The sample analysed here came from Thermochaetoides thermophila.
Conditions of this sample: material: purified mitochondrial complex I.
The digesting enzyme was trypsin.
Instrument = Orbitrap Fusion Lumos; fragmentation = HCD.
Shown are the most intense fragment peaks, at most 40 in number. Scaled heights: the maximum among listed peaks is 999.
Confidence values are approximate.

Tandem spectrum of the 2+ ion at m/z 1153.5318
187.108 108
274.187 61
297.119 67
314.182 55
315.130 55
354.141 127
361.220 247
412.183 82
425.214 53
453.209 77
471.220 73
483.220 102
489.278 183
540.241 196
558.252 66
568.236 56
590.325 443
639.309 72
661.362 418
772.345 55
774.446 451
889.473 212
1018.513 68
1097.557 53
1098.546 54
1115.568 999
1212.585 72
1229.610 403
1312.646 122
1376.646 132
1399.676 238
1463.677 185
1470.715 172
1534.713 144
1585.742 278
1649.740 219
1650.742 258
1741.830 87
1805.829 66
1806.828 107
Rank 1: SVEGGAGVDASM(ox)NPEDLATQSVR (prob. 0.99)
Formula: C92H152N28O39S
Calculated monoisotopic mass: 2305.0492 Da
Share of listed intensity explained: 93%
Bond coverage: 17 of 22
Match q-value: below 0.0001
Source protein: Septin-type G domain-containing protein (CTHT_0011000, G0S0R8)
Location: 294-316
Taxon: Chaetomium thermophilum
Measured neutral mass: 2305.049 Da
What each peak is:
1115.568	y10
774.446	y7
590.325	y5
661.362	y6
1229.610	y11
1585.742	y15-CH4SO
1650.742	y15 isotope
361.220	y3
1399.676	y13-CH4SO
1649.740	y15
889.473	y8
540.241	b7-H2O
1463.677	y13
489.278	y4
1470.715	y14-CH4SO
1534.713	y14
1376.646	y12
1312.646	y12-CH4SO
187.108	b2
1806.828	y17 isotope
483.220	b6-H2O
1741.830	y17-CH4SO
412.183	b5-H2O
1212.585	y11-NH3
639.309	b8-H2O
1018.513	y9
558.252	b7
1805.829	y17
274.187	y2
315.130	int(EGGA)
772.345	b9
1098.546	y10-NH3
1097.557	y10-H2O